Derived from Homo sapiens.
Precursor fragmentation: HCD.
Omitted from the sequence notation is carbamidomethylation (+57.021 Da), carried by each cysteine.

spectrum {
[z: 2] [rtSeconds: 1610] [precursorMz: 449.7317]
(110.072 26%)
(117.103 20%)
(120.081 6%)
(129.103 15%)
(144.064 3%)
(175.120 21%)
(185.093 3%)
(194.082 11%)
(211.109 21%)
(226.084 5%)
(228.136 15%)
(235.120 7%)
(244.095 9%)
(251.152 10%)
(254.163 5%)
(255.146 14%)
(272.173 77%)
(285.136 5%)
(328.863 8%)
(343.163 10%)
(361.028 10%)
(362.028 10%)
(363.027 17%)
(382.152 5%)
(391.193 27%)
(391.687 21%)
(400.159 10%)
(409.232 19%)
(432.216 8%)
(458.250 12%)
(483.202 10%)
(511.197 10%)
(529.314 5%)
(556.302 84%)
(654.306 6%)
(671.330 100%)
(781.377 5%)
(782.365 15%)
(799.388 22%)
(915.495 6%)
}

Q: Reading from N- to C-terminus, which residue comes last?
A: Arginine, written R.

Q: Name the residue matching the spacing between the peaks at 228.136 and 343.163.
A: Gap of 115.027 observed, consistent with residue mass 115.027 for aspartate (D).

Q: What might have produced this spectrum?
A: VQDFHPR
Assignment confidence: 99%

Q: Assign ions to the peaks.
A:
671.330,y5
556.302,y4
272.173,y2
391.193,y6-18(2+)
110.072,imm H
799.388,y6
391.687,y6-17(2+)
211.109,b2-17
175.120,y1
409.232,y3
228.136,b2
782.365,y6-17
255.146,y2-17
343.163,b3
244.095,internal QD
235.120,internal HP
654.306,y5-17
120.081,imm F
285.136,internal FH
781.377,y6-18
254.163,y2-18

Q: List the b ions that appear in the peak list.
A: b2 and b3.